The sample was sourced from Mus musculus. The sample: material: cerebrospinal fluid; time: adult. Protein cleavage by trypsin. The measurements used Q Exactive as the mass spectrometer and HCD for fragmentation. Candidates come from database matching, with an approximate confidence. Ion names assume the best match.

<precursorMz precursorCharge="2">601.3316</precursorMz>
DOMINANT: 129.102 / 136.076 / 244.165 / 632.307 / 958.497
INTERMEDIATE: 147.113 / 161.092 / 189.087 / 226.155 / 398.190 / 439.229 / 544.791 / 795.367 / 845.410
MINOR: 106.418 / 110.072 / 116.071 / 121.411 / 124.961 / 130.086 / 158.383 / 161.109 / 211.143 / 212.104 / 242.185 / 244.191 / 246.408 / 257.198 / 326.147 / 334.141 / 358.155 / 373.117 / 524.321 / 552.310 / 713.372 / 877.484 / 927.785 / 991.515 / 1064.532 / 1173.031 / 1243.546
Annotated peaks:
147.11 → y1 +K
244.17 → y2 +P
877.48 → y7
991.52 → y8 +N
544.79 → y9 2+ +P
211.14 → b2 +IP
439.23 → b4 +NN
552.31 → b5 +L
958.50 → b8 +KYD
129.10 → y1-H2O
130.09 → y1-NH3
226.16 → y2-H2O
524.32 → a5
212.10 → int PN
242.19 → int LK
326.15 → int PNN
136.08 → immonium Y
Proposed peptide: IPNNLKYDPK
Certainty: 99%
Mods: none; Monoisotopic mass: 1200.6503 Da; Error: -1.4 ppm; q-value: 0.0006; Protein: Autotaxin (Enpp2, Q9R1E6); Position in protein: 396-405; Protein's organism: Mus musculus